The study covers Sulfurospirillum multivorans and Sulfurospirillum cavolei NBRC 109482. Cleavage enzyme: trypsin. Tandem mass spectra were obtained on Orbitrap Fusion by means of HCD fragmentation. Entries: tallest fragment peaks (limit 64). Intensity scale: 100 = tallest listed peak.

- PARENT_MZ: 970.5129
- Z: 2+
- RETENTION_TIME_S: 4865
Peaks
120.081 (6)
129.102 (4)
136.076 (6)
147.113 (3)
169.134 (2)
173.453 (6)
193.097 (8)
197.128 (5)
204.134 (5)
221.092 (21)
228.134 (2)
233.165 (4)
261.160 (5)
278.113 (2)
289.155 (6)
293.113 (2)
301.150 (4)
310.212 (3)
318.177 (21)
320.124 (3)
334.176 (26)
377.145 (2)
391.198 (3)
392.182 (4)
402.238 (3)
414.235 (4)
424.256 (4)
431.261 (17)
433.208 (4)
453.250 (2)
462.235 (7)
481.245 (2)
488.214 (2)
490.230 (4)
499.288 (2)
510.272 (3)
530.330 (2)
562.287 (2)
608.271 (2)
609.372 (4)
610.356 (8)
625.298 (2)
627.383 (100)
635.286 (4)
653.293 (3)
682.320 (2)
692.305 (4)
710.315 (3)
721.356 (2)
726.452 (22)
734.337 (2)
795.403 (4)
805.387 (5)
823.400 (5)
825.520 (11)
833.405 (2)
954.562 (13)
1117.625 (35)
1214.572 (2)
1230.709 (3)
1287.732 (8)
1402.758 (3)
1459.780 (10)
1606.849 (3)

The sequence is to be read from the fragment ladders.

The precursor at m/z 970.5129 with charge 2+ has a neutral mass of 1939.011 Da.

Start at 19.018 (water plus a proton) and follow the y series from the C-terminus:
y1 147.113: +128.095 = K
y2 204.134: +57.021 = G
y3 318.177: +114.043 = N
y4 431.261: +113.084 = L/I
y5 530.330: +99.069 = V
y6 627.383: +97.053 = P
y7 726.452: +99.069 = V
y8 825.520: +99.068 = V
y9 954.562: +129.042 = E
y10 1117.625: +163.063 = Y
y11 1230.709: +113.084 = L/I
y12 1287.732: +57.023 = G
y13 1402.758: +115.026 = D
y14 1459.780: +57.022 = G
y15 1606.849: +147.069 = F
How far from the last y ion to MH+? 333.17 = a gap (residues unknown)

We read the b series from the N-terminus, starting from a proton (1.007):
b2 221.092: +220.085 = possibly G + Y (order not shown)
b3 334.176: +113.084 = L/I
b4 481.245: +147.069 = F
b6 653.293: +172.048 = possibly D + G (order not shown)
b7 710.315: +57.022 = G
b8 823.400: +113.085 = L/I
b(n) 1214.572: +391.172 = a gap (residues unknown)

These singly charged ions give only part of the sequence: <220.085>LFGDGLYEVVPVLNGK. Leu and Ile weigh the same, so both are written L.

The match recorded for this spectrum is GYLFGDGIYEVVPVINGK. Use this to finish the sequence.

220.085 Da is GY, whose residues add up to 220.085.
Total: 1939.009 Da calculated, 1939.011 Da from the precursor.

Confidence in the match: near certain
What each peak is:
* 147.113 = y1
* 204.134 = y2
* 318.177 = y3
* 431.261 = y4
* 530.330 = y5
* 627.383 = y6
* 726.452 = y7
* 825.520 = y8
* 954.562 = y9
* 1117.625 = y10
* 1230.709 = y11
* 1287.732 = y12
* 1402.758 = y13
* 1459.780 = y14
* 1606.849 = y15
* 221.092 = b2
* 334.176 = b3
* 481.245 = b4
* 653.293 = b6
* 710.315 = b7
* 823.400 = b8
* 1214.572 = b11
* 129.102 = y1-H2O
* 301.150 = y3-NH3
* 414.235 = y4-NH3
* 610.356 = y6-NH3
* 635.286 = b6-H2O
* 692.305 = b7-H2O
* 805.387 = b8-H2O
* 193.097 = a2
* 453.250 = a4
* 625.298 = a6
* 682.320 = a7
* 795.403 = a8
* 169.134 = int(VP-CO)
* 197.128 = int(VP)
* 228.134 = int(IN)
* 233.165 = int(LF-CO)
* 261.160 = int(LF)
* 293.113 = int(YE)
* 310.212 = int(PVI)
* 320.124 = int(FGD)
* 377.145 = int(FGDG)
* 392.182 = int(YEV)
* 424.256 = int(PVIN)
* 433.208 = int(LFGD)
* 120.081 = immonium F
* 136.076 = immonium Y